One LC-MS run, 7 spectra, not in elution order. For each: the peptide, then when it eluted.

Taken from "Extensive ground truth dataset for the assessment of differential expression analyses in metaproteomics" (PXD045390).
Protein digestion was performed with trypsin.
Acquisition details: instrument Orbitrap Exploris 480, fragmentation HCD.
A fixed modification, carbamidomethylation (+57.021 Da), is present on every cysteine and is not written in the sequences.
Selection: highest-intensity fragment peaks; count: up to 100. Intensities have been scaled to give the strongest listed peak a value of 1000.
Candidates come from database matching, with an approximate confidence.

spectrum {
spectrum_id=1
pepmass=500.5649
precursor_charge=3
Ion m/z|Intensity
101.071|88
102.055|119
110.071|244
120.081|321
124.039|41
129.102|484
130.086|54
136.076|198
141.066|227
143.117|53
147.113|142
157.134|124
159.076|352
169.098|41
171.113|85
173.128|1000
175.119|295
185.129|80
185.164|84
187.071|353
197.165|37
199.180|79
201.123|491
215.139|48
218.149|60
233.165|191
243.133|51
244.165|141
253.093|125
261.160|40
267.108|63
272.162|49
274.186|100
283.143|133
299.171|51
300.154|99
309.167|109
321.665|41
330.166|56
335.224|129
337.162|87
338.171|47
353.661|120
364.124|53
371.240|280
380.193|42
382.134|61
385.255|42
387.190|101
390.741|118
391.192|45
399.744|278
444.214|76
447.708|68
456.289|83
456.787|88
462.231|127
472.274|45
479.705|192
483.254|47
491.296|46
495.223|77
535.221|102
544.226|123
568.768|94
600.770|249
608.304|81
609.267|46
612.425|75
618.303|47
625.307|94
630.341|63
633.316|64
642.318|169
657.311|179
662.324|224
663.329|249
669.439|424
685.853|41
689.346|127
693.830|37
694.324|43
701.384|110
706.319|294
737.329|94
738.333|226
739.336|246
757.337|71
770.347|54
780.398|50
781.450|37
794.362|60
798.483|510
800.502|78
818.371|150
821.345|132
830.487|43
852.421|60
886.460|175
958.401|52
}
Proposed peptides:
- GEILEHDPM[+15.9949]ASER: very strong
Peak annotations: 187.071 -> b2; 159.076 -> a2; 175.119 -> y1; 706.319 -> y6; 600.770 -> y10²⁺; 110.071 -> imm. H; 479.705 -> y8²⁺; 657.311 -> y11²⁺; 642.318 -> y6-CH4SO; 821.345 -> y7; 462.231 -> y4; 544.226 -> y9²⁺; 353.661 -> y6²⁺; 102.055 -> imm. E; 535.221 -> y9-H2O²⁺; 300.154 -> b3; 568.768 -> y10-CH4SO²⁺; 625.307 -> y11-CH4SO²⁺; 495.223 -> internal LEHD; 444.214 -> y4-H2O; 447.708 -> y8-CH4SO²⁺; 382.134 -> internal EHD; 794.362 -> b7; 364.124 -> internal EHD-H2O; 958.401 -> y8; 272.162 -> a3; 609.267 -> y5; 391.192 -> y3; 380.193 -> internal LEH; 321.665 -> y6-CH4SO²⁺
Recorded at 46.7 min

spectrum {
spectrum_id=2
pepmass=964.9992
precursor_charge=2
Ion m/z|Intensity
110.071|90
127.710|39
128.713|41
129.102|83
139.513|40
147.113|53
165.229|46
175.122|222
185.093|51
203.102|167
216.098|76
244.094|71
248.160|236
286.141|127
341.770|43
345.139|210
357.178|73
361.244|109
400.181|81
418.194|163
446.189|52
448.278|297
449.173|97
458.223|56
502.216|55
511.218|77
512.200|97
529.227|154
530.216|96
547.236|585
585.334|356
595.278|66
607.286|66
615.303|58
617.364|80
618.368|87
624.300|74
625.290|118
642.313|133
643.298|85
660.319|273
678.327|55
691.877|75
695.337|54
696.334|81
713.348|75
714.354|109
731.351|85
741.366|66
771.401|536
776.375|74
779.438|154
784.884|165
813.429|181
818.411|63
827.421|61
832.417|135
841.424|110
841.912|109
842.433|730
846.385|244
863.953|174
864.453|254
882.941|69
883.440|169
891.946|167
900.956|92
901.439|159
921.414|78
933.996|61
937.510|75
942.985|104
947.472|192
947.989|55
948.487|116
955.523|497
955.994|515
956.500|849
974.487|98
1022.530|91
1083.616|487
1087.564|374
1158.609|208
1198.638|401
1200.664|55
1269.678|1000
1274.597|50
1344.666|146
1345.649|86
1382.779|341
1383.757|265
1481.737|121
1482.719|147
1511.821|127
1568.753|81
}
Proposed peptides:
- TTTNEIADKIAGEHSLTK: very strong
Peak annotations: 1269.678 -> y12; 956.500 -> prec-H2O²⁺ M+1; 842.433 -> y8; 547.236 -> b5; 771.401 -> y7; 955.994 -> prec-H2O²⁺; 955.523 -> y9; 1083.616 -> y10; 1198.638 -> y11; 1087.564 -> b10; 585.334 -> y5; 1382.779 -> y13; 448.278 -> y4; 660.319 -> b6; 864.453 -> y16²⁺ M+1; 846.385 -> b8; 248.160 -> y2; 345.139 -> internal TNE; 1158.609 -> b11; 813.429 -> y15²⁺; 863.953 -> y16²⁺; 883.440 -> b17-NH3²⁺; 203.102 -> b2; 891.946 -> b17²⁺; 784.884 -> b15²⁺; 418.194 -> b4; 529.227 -> b5-H2O; 1344.666 -> b13; 832.417 -> b16-H2O²⁺; 642.313 -> b6-H2O; 286.141 -> b3-H2O; 1511.821 -> y14; 1481.737 -> b14; 841.424 -> b16²⁺; 361.244 -> y3; 974.487 -> b9; 530.216 -> b5-NH3; 110.071 -> imm. H; 731.351 -> b7; 643.298 -> b6-NH3; 129.102 -> y1-H2O; 1568.753 -> b15; 400.181 -> b4-H2O; 216.098 -> internal TN; 713.348 -> b7-H2O; 937.510 -> y9-H2O; 691.877 -> y13²⁺; 776.375 -> b15-NH3²⁺; 357.178 -> internal NEI; 244.094 -> internal NE; 882.941 -> b17-H2O²⁺; 741.366 -> b14²⁺; 458.223 -> internal TNEI; 147.113 -> y1; 446.189 -> internal TTNE; 185.093 -> b2-H2O
Recorded at 60.3 min

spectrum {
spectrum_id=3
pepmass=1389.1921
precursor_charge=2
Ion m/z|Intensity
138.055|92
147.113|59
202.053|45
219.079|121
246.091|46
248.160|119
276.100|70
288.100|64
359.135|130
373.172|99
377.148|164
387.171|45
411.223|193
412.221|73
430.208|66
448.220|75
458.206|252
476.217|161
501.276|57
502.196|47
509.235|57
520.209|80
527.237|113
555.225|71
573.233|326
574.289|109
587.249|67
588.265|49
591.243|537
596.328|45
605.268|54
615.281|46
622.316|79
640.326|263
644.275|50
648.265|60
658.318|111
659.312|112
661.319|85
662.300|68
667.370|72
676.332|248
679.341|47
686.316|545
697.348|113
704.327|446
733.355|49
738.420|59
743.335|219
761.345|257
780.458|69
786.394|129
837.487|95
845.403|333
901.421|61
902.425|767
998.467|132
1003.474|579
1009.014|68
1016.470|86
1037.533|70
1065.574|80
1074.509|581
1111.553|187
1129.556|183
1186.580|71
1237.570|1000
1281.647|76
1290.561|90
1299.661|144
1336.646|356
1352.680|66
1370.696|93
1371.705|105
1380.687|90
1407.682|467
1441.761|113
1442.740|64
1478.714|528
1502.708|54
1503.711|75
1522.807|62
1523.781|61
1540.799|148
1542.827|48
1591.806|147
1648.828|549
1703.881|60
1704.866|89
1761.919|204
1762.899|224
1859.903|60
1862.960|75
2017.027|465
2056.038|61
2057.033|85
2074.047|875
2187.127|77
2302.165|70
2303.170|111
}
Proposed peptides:
- AM[+15.9949]GTVDIGPGTLGLAAVYATGPSSYYTK: very strong
Peak annotations: 1237.570 -> y11; 2074.047 -> y21; 902.425 -> y8; 1074.509 -> y10; 1003.474 -> y9; 1648.828 -> y16; 686.316 -> b7-H2O; 591.243 -> b6; 1478.714 -> y14; 1407.682 -> y13; 2017.027 -> y20; 704.327 -> b7; 1336.646 -> y12; 845.403 -> y7; 573.233 -> b6-H2O; 640.326 -> b7-CH4SO; 761.345 -> b8; 458.206 -> b5-H2O; 676.332 -> a7; 743.335 -> b8-H2O; 1761.919 -> y17; 411.223 -> y3; 1111.553 -> b12-H2O; 1129.556 -> b12; 377.148 -> b4; 476.217 -> b5; 1540.799 -> b17; 1591.806 -> y15; 1299.661 -> b14; 998.467 -> b11-H2O; 359.135 -> b4-H2O; 219.079 -> b2; 248.160 -> y2; 697.348 -> b8-CH4SO; 2303.170 -> y23 M+1; 574.289 -> y4; 1371.705 -> b15 M+1; 373.172 -> internal GTVD; 1370.696 -> b15; 1380.687 -> prec-NH3²⁺; 1016.470 -> b11; 2057.033 -> y21-NH3; 661.319 -> y5; 2187.127 -> y22; 1281.647 -> b14-H2O; 1862.960 -> y18; 448.220 -> a5; 412.221 -> b5-CH4SO; 1186.580 -> b13; 1037.533 -> y21²⁺; 276.100 -> b3; 2302.165 -> y23; 1009.014 -> y20²⁺; 1352.680 -> b15-H2O; 1522.807 -> b17-H2O; 2056.038 -> y21-H2O; 1703.881 -> b18; 147.113 -> y1; 733.355 -> a8
Recorded at 119.6 min

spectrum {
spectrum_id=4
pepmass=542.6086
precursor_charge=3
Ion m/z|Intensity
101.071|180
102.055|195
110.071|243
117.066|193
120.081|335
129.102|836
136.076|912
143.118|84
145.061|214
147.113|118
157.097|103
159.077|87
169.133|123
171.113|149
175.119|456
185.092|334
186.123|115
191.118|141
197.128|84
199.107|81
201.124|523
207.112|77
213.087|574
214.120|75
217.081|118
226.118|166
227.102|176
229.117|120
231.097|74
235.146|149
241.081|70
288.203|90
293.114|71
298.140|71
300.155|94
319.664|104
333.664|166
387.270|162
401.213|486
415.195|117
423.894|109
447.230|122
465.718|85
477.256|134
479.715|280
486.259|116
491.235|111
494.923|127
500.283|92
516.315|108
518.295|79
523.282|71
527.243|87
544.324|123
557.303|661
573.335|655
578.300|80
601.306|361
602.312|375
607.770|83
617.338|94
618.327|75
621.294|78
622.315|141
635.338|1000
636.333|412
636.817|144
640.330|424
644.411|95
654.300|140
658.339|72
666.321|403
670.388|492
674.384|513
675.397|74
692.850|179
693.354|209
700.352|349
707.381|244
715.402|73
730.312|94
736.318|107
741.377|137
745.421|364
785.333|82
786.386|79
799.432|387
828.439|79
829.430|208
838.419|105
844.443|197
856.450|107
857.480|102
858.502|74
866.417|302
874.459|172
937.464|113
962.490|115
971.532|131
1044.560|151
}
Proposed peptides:
- GSPDPQSLHYNAALR: very strong
Peak annotations: 635.338 -> y11²⁺; 136.076 -> imm. Y; 175.119 -> y1; 707.381 -> y6; 110.071 -> imm. H; 145.061 -> b2; 693.354 -> y12²⁺ M+1; 844.443 -> y7; 117.066 -> a2; 101.071 -> imm. Q; 692.850 -> y12²⁺; 1044.560 -> y9; 741.377 -> y13²⁺; 544.324 -> y5; 288.203 -> y2; 578.300 -> y10-NH3²⁺; 214.120 -> a3
Recorded at 59.5 min

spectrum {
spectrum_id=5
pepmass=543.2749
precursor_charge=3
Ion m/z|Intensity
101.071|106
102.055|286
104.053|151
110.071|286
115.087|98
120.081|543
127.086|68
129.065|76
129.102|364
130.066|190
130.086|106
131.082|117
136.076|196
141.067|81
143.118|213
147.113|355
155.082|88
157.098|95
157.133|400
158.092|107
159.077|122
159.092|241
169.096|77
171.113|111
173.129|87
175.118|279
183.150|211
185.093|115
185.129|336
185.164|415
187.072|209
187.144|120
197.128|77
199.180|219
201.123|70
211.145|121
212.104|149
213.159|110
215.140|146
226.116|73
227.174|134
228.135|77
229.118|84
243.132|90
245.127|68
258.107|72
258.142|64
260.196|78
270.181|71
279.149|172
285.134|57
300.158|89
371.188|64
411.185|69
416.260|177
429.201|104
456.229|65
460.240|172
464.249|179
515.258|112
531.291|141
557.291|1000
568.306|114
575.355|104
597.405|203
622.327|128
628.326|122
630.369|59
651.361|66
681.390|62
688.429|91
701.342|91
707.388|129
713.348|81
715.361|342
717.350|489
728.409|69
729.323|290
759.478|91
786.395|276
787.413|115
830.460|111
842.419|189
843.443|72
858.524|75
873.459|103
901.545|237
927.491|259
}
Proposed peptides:
- SPNPFWLASAPPTDK: very strong
Peak annotations: 557.291 -> y5; 120.081 -> imm. F; 129.102 -> y1-H2O; 147.113 -> y1; 715.361 -> y7; 729.323 -> b6; 786.395 -> y8; 159.092 -> imm. W; 842.419 -> b7; 460.240 -> y4; 279.149 -> y5²⁺; 628.326 -> y6; 185.093 -> b2; 130.086 -> y1-NH3; 157.098 -> a2; 701.342 -> a6; 411.185 -> internal PPTD
Recorded at 101.8 min

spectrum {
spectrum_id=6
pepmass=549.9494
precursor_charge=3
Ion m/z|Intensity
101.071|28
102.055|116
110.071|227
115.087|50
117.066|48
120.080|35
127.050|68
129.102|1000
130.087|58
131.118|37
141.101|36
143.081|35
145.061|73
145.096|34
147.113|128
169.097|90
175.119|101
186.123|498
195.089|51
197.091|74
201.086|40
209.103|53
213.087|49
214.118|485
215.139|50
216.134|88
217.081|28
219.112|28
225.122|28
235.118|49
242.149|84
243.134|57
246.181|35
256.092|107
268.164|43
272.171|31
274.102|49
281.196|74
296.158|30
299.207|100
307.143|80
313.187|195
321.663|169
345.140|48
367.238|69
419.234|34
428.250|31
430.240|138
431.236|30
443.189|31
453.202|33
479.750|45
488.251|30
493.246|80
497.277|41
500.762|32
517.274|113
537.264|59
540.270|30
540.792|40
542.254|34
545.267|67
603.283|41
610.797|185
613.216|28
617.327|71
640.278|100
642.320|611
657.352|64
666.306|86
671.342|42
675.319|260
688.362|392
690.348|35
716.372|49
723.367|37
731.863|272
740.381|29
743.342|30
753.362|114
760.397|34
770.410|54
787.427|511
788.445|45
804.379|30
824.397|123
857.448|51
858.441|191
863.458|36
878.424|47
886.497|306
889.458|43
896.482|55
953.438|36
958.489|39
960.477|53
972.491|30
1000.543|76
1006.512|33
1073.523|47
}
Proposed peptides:
- GKIEFDTSKPDGTPR: very strong
Peak annotations: 642.320 -> y6; 186.123 -> b2; 731.863 -> y13²⁺; 675.319 -> y12²⁺; 313.187 -> internal SKP; 610.797 -> y11²⁺; 321.663 -> y6²⁺; 430.240 -> y4; 102.055 -> imm. E; 175.119 -> y1; 299.207 -> b3; 169.097 -> b2-NH3; 281.196 -> b3-H2O; 545.267 -> y5; 537.264 -> y10²⁺; 770.410 -> y7; 857.448 -> y8; 878.424 -> b8; 1073.523 -> y10; 479.750 -> y9²⁺; 958.489 -> y9; 141.101 -> b3-H2O²⁺; 690.348 -> b6; 120.080 -> imm. F; 1006.512 -> b9; 428.250 -> b4; 272.171 -> y2
Apparently also in the isolation window: GSEALM[+15.9949]SVCK (2+, m/z 549.25): 145.061 -> b2; 147.113 -> y1; 274.102 -> b3; 307.143 -> y2; 345.140 -> b4; 493.246 -> y4; 640.278 -> y5; 753.362 -> y6; 824.397 -> y7; 953.438 -> y8
Recorded at 45.3 min

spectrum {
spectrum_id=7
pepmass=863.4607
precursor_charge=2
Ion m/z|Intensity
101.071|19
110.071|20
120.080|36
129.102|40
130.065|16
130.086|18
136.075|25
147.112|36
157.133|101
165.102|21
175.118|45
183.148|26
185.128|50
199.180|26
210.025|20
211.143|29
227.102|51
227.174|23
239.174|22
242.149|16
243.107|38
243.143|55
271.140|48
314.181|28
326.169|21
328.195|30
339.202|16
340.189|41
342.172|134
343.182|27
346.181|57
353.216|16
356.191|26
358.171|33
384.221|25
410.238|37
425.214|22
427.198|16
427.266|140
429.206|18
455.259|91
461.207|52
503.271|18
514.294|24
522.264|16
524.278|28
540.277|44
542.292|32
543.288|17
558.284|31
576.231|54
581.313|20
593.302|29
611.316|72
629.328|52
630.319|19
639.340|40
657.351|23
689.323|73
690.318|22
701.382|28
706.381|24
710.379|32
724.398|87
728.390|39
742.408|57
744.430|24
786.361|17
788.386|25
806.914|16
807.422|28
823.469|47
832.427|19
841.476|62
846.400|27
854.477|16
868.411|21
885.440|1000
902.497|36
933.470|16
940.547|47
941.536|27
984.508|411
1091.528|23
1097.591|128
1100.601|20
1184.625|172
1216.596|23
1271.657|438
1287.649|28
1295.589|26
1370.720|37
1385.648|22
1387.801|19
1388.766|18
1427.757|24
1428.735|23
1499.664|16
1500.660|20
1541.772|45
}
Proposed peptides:
- AIGGGVSSIVPVLDDNGR: very strong
Peak annotations: 885.440 -> y8; 1271.657 -> y12; 984.508 -> y9; 1184.625 -> y11; 427.266 -> a6; 1097.591 -> y10; 157.133 -> a2; 455.259 -> b6; 724.398 -> b9-H2O; 689.323 -> y6; 611.316 -> b8-H2O; 841.476 -> b10; 742.408 -> b9; 346.181 -> y3; 576.231 -> y5; 461.207 -> y4; 629.328 -> b8; 185.128 -> b2; 271.140 -> internal GGGV; 823.469 -> b10-H2O; 175.118 -> y1; 1541.772 -> y16; 1370.720 -> y13; 542.292 -> b7; 328.195 -> a5; 524.278 -> b7-H2O; 356.191 -> b5; 788.386 -> y7; 514.294 -> a7; 1427.757 -> y14; 868.411 -> y8-NH3; 242.149 -> b3
Recorded at 105.8 min